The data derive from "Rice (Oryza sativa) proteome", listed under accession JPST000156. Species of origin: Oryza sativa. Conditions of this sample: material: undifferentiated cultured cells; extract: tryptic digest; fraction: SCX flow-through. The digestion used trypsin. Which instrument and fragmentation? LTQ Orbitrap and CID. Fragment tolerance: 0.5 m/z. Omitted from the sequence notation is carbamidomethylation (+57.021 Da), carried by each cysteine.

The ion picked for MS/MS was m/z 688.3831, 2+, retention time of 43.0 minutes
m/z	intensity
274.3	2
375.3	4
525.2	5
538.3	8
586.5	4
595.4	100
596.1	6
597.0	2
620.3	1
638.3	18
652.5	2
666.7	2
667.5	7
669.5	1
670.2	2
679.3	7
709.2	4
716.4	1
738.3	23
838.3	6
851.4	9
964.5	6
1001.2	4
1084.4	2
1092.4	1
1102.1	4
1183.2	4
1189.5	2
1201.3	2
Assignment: VSPQLIAEYTVR (very high, 99%)
Modified residues: none
Formula: C62H102N16O19
Theoretical neutral mass: 1374.7507 Da
Matched intensity: 88%
Observed mass: 1374.752 Da
Order not fixed by the main ion series: V1-S2, P3-Q4, T10-R12
Fragment matches: 375.3 -> y3; 525.2 -> b5; 538.3 -> y4; 586.5 -> y10-H2O^2+; 595.4 -> y10^2+; 620.3 -> b6-H2O; 638.3 -> b6; 667.5 -> y5; 679.3 -> precursor-H2O^2+; 709.2 -> b7; 738.3 -> y6; 838.3 -> b8; 851.4 -> y7; 964.5 -> y8; 1001.2 -> b9; 1084.4 -> b10-H2O; 1189.5 -> y10